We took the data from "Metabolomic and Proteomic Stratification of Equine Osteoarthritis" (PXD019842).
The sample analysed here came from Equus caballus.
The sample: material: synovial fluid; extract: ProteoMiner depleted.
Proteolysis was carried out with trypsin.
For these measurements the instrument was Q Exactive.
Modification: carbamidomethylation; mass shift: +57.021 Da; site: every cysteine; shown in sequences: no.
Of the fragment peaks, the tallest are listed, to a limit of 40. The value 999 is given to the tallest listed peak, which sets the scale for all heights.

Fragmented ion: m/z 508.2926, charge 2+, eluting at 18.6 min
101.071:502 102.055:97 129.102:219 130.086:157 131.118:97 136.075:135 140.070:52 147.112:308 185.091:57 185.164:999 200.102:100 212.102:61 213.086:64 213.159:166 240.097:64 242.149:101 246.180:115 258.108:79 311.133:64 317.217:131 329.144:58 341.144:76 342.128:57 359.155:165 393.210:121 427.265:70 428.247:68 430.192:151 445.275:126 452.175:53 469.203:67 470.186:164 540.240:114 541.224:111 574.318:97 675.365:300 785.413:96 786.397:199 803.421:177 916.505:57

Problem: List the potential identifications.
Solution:
* VLQTEQAVK | 99%

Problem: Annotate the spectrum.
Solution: 147.11 -> y1, 246.18 -> y2, 317.22 -> y3, 445.28 -> y4, 574.32 -> y5, 675.37 -> y6, 803.42 -> y7, 916.51 -> y8, 213.16 -> b2, 129.10 -> y1-H2O, 130.09 -> y1-NH3, 427.27 -> y4-H2O, 428.25 -> y4-NH3, 785.41 -> y7-H2O, 786.40 -> y7-NH3, 393.21 -> y7-H2O++, 185.16 -> a2, 200.10 -> int. QA, 240.10 -> int. EQ-H2O, 242.15 -> int. LQ, 258.11 -> int. EQ, 311.13 -> int. EQA-H2O, 329.14 -> int. EQA, 341.14 -> int. QTE-H2O, 359.16 -> int. QTE, 430.19 -> int. TEQA, 101.07 -> imm Q, 102.06 -> imm E

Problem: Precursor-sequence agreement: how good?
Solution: m/z calculated: 508.2928. Resulting error: -0.3 ppm.

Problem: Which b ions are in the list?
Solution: b2.